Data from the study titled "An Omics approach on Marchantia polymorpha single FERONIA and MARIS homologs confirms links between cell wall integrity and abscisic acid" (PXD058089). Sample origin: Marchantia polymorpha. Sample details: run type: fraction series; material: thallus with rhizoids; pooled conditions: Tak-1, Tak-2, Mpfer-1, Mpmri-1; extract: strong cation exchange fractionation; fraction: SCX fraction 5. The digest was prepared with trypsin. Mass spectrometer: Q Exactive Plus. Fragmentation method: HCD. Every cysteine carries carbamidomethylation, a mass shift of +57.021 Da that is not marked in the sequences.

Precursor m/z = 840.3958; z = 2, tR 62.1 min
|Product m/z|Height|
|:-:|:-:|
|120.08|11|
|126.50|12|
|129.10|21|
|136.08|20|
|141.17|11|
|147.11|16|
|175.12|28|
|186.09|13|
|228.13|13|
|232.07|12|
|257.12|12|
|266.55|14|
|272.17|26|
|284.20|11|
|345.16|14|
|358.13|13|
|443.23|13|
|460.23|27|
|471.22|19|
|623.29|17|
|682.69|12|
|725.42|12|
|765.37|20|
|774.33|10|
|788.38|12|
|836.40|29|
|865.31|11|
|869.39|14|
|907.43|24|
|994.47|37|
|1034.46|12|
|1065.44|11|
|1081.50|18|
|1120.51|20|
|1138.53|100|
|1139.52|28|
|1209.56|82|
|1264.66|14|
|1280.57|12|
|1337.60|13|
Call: GDIGGAAGSSAAAAYGMPR (confidence 99%)
Modifications: none
Precursor error: +2.2 ppm
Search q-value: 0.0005
Protein match: Transcription initiation factor TFIID component TAF4 C-terminal domain-containing protein (AXG93_625s1250, A0A176VF25)
Location: 22-40
Species: Marchantia polymorpha
Residues the ladder does not order: G1-G4, G5-A6, G16-M17
Matched peaks: 136.08 is immonium Y | 175.12 is y(1) | 186.09 is int. GGA | 228.13 is int. IGG | 257.12 is int. GGAA | 272.17 is y(2) | 443.23 is a(6) | 460.23 is y(4) | 471.22 is b(6) | 623.29 is y(5) | 765.37 is y(7) | 836.40 is y(8) | 907.43 is y(9) | 994.47 is y(10) | 1081.50 is y(11) | 1120.51 is y(12)-H2O | 1138.53 is y(12) | 1209.56 is y(13) | 1337.60 is y(15)